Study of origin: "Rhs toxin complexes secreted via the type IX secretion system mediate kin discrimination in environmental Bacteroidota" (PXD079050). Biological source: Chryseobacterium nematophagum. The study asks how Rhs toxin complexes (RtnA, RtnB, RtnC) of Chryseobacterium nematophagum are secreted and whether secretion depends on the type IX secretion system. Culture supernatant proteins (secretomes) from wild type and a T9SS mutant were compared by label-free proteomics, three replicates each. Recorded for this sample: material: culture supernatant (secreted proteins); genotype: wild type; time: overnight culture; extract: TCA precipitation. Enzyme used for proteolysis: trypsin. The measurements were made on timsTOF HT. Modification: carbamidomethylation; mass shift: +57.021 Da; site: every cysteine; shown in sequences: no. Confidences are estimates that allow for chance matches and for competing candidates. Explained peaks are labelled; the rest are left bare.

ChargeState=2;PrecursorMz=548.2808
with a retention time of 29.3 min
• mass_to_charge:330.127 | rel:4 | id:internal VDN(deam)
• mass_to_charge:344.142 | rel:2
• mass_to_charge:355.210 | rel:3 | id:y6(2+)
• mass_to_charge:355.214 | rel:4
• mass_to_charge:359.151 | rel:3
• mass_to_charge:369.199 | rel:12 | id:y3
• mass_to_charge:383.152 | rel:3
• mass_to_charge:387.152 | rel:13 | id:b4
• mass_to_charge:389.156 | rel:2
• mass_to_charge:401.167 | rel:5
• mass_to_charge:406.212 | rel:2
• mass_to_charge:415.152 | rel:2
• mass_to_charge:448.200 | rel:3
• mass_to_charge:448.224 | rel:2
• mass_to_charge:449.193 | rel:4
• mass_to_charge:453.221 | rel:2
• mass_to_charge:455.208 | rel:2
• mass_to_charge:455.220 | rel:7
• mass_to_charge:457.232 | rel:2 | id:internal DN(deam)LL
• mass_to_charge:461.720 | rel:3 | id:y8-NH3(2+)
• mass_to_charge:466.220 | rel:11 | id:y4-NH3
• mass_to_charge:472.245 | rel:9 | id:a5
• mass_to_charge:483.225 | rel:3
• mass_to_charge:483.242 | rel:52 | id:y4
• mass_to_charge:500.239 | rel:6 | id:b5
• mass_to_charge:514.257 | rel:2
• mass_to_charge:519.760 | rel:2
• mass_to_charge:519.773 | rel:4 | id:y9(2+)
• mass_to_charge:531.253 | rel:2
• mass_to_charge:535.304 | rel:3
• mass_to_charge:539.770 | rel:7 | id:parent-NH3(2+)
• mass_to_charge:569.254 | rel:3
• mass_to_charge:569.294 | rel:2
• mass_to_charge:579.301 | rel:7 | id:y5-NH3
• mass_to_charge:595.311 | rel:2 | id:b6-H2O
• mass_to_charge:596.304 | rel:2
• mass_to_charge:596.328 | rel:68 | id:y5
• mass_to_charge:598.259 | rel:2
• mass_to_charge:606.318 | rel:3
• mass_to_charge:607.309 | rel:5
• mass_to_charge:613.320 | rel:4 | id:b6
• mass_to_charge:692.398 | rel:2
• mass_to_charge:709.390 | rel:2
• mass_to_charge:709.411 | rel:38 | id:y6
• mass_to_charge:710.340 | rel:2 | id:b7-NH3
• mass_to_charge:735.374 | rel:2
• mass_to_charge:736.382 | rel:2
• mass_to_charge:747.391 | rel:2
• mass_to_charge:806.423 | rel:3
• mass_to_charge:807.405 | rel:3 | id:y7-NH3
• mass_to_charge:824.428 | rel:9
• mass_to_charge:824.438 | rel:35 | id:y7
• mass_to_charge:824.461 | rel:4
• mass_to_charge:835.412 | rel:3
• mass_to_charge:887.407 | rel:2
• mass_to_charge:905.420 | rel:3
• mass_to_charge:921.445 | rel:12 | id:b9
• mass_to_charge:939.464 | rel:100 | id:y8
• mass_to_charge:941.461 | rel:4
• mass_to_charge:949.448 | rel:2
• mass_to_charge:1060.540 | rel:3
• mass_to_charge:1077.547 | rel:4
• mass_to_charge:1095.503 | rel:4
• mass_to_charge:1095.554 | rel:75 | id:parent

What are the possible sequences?
GVDN(deam)LLNHGR (confidence 99%)